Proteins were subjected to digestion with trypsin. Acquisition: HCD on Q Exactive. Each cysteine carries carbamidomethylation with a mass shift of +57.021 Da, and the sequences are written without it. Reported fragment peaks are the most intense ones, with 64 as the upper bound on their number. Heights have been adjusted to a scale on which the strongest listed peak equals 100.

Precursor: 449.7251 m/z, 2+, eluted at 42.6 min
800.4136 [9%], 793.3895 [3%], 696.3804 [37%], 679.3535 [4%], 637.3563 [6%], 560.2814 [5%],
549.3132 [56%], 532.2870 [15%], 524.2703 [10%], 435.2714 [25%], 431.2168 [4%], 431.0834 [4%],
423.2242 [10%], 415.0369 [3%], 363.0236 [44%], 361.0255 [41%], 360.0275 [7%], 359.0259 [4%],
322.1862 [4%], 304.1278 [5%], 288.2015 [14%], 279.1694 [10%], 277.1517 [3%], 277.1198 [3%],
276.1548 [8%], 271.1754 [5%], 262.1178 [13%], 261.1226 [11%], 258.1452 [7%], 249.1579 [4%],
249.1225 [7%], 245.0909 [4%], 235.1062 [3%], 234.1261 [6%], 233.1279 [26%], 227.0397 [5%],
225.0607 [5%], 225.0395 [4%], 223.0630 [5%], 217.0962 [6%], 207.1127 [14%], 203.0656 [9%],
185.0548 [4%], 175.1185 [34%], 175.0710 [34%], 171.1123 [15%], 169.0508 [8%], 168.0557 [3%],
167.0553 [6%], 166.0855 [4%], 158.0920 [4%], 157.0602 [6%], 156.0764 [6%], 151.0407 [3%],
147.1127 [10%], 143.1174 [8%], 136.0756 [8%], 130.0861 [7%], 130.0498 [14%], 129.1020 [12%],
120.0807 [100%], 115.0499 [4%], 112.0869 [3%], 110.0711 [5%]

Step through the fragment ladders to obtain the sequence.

Converting the precursor at m/z 449.7251 (2+) to neutral mass gives 897.436 Da.

For the y series, read from the C-terminus and start from water plus a proton (19.018):
y1 175.1185: +156.1007 = R
y2 288.2015: +113.0830 = L/I
y3 435.2714: +147.0699 = F
y4 549.3132: +114.0418 = N
y5 696.3804: +147.0672 = F
Last y ion to whole peptide (MH+): 202.06 = a gap consistent with A + M, or D + S

That gives {202.06}FNFLR; these steps do not settle the rest. Any L could be I.

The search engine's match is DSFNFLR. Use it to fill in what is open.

Gap 202.06 -> DS (202.059)
Calculated mass 897.434 Da; observed 897.436 Da.

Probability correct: 99%
Explained peaks: [(112.09, "R-NH3 immonium"), (120.08, "F immonium"), (158.09, "y(1)-NH3"), (175.07, "a(2)"), (175.12, "y(1)"), (185.05, "b(2)-H2O"), (203.07, "b(2)"), (207.11, "SF-CO internal"), (217.10, "SF-H2O internal"), (235.11, "SF internal"), (262.12, "FN internal"), (271.18, "y(2)-NH3"), (288.20, "y(2)"), (435.27, "y(3)"), (532.29, "y(4)-NH3"), (549.31, "y(4)"), (679.35, "y(5)-NH3"), (696.38, "y(5)")]